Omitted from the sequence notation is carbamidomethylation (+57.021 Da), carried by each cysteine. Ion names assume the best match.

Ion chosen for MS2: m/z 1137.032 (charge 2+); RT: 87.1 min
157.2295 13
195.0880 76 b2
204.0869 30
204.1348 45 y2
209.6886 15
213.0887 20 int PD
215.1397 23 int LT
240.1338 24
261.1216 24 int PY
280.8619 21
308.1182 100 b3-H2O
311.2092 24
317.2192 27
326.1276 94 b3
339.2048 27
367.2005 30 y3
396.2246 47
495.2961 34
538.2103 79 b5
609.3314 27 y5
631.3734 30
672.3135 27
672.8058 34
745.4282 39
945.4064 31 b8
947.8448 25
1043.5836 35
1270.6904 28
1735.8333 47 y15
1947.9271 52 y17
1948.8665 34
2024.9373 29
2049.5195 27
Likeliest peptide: HGMPDPYFMALTMATELYGK
Estimated probability: 0.90
Chemical formula: C103H153N23O29S3
Calculated mass: 2272.0367 Da
Intensity explained: 53%
Measured neutral mass: 2272.049 Da
Order not fixed by the main ion series: H1-G2, P4-D5, P6-F8, M9-T15, E16-L17, G19-K20

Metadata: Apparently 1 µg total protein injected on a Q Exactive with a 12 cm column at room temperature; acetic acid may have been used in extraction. The protease used was trypsin. The technique used to fragment the peptides was HCD.